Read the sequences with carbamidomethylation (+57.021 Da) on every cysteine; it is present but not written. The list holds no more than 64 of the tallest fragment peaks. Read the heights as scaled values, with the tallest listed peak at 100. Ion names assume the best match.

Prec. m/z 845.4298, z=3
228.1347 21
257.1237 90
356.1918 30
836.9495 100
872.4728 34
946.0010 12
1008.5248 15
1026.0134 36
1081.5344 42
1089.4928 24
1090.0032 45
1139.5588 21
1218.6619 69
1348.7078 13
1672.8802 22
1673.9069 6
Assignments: 836.95 y15(2+) | 257.12 b3 | 1081.53 y19-NH3(2+) | 1026.01 y18(2+) | 872.47 y16(2+) | 356.19 b4 | 1672.88 y15 | 228.13 int. QV | 1348.71 y12 | 946.00 y17(2+)
Best candidate: GAQVQCFAPNIAQMHVINHLTGK
Match confidence: 90%
Not ruled out: nothing close
Elemental formula: C110H176N34O31S2
Error: -0.3 ppm
Share of listed intensity explained: 69%
Backbone bonds with an ion: 7 of 22
Protein: Glyoxalase (elbB, Q88CG1)
Protein positions: 36-58
Species: Pseudomonas putida

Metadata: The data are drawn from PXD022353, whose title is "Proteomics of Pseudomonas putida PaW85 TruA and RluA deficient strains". Source species: Pseudomonas putida KT2440. The sample: strain: PaW85 (KT2440 isogenic); material: whole cells; genotype: rluA deletion; medium: M9 glucose + casamino acids; time: mid-log phase. Peptides were generated by digestion with trypsin. Run on LTQ Orbitrap XL.